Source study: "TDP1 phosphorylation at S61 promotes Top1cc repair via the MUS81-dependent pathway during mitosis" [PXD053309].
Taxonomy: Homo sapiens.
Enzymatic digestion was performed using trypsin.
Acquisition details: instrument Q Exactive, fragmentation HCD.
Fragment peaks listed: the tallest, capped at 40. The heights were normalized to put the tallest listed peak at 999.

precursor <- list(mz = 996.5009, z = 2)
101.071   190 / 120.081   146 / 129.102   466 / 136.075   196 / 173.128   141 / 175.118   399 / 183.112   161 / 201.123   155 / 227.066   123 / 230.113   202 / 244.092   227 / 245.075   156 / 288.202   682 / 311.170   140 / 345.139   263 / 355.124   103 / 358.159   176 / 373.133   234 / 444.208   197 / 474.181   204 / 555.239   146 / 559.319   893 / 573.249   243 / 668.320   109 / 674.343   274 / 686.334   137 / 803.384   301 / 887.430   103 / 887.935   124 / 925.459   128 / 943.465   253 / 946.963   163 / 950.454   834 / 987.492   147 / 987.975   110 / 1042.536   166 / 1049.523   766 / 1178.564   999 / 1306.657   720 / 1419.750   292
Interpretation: VTQDELKEVFEDAAEIR (secure, 99%)
Monoisotopic mass: 1990.9848 Da; Error: +1.3 ppm; Share of listed intensity explained: 94%; Bond coverage: 13 of 16; Protein match: Nucleolin (NCL, P19338); Measured neutral mass: 1990.987 Da; Order not fixed by the main ion series: Q3-D4, A13-E15
Peak assignments: 101.071 [Q immonium] | 120.081 [F immonium] | 173.128 [a2] | 175.118 [y1] | 183.112 [b2-H2O] | 201.123 [b2] | 227.066 [internal DE-H2O] | 230.113 [internal TQ] | 244.092 [internal QD] | 245.075 [internal DE] | 288.202 [y2] | 311.170 [b3-H2O] | 345.139 [internal TQD] | 355.124 [internal QDE-H2O] | 358.159 [internal DEL] | 373.133 [internal QDE] | 444.208 [b4] | 474.181 [internal TQDE] | 555.239 [b5-H2O] | 559.319 [y5] | 573.249 [b5] | 668.320 [b6-H2O] | 674.343 [y6] | 686.334 [b6] | 803.384 [y7] | 887.430 [y15-H2O++] | 887.935 [y15-H2O++ iso1] | 925.459 [b8-H2O] | 943.465 [b8] | 946.963 [y16++] | 950.454 [y8] | 987.492 [p-H2O++] | 987.975 [p-NH3++] | 1042.536 [b9] | 1049.523 [y9] | 1178.564 [y10] | 1306.657 [y11] | 1419.750 [y12]